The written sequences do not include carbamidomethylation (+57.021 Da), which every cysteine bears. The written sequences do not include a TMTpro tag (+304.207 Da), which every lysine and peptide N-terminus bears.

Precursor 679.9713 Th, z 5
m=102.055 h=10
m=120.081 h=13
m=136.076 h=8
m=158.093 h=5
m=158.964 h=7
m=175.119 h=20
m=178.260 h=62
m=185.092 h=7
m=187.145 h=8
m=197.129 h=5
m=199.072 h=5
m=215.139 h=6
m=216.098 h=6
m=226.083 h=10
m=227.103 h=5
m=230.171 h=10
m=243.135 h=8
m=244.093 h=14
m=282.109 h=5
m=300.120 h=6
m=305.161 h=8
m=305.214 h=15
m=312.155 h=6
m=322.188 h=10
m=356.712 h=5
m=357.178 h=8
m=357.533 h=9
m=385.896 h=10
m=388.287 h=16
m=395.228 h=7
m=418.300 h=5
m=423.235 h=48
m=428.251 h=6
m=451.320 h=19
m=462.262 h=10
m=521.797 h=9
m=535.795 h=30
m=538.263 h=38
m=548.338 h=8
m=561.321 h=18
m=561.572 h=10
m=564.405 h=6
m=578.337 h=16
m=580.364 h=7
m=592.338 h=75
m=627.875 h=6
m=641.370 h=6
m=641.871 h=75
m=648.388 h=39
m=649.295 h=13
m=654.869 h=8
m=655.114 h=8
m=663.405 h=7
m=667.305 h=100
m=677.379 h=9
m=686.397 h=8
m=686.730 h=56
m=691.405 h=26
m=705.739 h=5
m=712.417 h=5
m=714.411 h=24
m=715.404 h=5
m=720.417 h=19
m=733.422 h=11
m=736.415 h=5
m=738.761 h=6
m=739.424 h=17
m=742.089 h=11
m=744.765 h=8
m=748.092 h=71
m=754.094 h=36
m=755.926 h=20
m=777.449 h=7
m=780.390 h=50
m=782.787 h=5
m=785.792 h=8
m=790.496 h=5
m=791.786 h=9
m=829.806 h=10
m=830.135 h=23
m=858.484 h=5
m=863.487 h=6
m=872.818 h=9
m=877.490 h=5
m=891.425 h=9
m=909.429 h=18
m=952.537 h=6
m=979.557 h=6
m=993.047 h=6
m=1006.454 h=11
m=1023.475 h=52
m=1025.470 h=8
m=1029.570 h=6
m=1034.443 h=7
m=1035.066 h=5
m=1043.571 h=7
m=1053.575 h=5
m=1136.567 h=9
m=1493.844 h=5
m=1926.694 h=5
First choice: NRHPNFLVVEKDTTINEIEDTFR
Estimated confidence: near certain
Modified residues: only the fixed ones | Calculated monoisotopic mass: 3394.8130 Da | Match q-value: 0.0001 | From protein: V-type proton ATPase subunit F (Atp6v1f, Q9D1K2) | Position in protein: 31-53 | Species: Mus musculus
Explained peaks: 667.305 is y5, 641.871 is b8²⁺, 592.338 is b7²⁺, 686.730 is b12³⁺, 1023.475 is y8, 780.390 is y6, 423.235 is y3, 648.388 is b11³⁺, 538.263 is y4, 754.094 is b14³⁺, 535.795 is b6²⁺, 691.405 is b9²⁺, 830.135 is b16³⁺ 13C, 175.119 is y1, 755.926 is b10²⁺, 720.417 is b13³⁺, 909.429 is y7, 305.214 is whole tag, 244.093 is int(NE), 649.295 is y5-H2O, 120.081 is imm. F, 1006.454 is y8-NH3, 322.188 is y2, 226.083 is int(NE-H2O), 829.806 is b16³⁺, 462.262 is b5²⁺, 102.055 is imm. E, 891.425 is y7-H2O, 677.379 is int(EKD), 1136.567 is y9, 791.786 is b15³⁺, 357.533 is b6³⁺, 872.818 is b17³⁺, 357.178 is int(INE), 187.145 is int(TI-CO), 305.161 is y2-NH3, 548.338 is int(KD), 243.135 is int(EI), 395.228 is b7³⁺, 215.139 is int(TI), 216.098 is int(NE-CO), 428.251 is b8³⁺, 712.417 is b3, 158.093 is y1-NH3, 197.129 is int(TI-H2O), 356.712 is b3²⁺

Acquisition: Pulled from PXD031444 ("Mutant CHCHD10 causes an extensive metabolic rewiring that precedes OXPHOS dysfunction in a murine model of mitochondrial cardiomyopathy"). The sample was prepared from Mus musculus. Recorded for this sample: material: heart. Digestion was done with trypsin. Spectra from Orbitrap Fusion Lumos, fragmentation method HCD.